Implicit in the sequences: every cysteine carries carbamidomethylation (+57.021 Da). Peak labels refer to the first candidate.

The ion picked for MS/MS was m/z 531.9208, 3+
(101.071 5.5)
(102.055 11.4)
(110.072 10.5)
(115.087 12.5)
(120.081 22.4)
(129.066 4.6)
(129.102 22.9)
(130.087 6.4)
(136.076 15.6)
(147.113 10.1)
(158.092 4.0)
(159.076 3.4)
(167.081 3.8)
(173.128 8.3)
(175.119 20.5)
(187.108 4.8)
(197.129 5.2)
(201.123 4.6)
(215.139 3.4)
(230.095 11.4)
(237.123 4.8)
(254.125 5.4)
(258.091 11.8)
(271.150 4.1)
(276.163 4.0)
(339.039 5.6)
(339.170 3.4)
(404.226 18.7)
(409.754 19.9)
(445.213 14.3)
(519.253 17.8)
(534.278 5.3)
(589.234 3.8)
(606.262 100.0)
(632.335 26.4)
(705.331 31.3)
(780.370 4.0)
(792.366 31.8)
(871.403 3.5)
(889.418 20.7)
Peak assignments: y1 +R = 175.12, y3 +QT = 404.23, y4 +D = 519.25, y5 +L = 632.34, y6 +C = 792.37, y7 +P = 889.42, y7++ = 445.21, b2 +NR = 271.15, b5 +YGD = 606.26, b6 +V = 705.33, y1-NH3 = 158.09, y7-H2O = 871.40, b2-NH3 = 254.13, b5-NH3 = 589.23, int. VP = 197.13, int. PC-CO = 230.10, int. PC = 258.09, Imm-Q = 101.07, Imm-Y = 136.08
Putative IDs:
1. NRYGDVPCLDQTR, probability 99%
Modified residues: only the fixed ones
Formula: C65H104N22O23S
Share of listed intensity explained: 67%
Bond coverage: 8 of 12
Protein's organism: Homo sapiens
Observed mass: 1592.741 Da

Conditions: Source organism: Homo sapiens. The sample: material: colon tissue; method: LC-MS/MS, Q Exactive HF. Cleaved with trypsin. Fragmentation was done with HCD.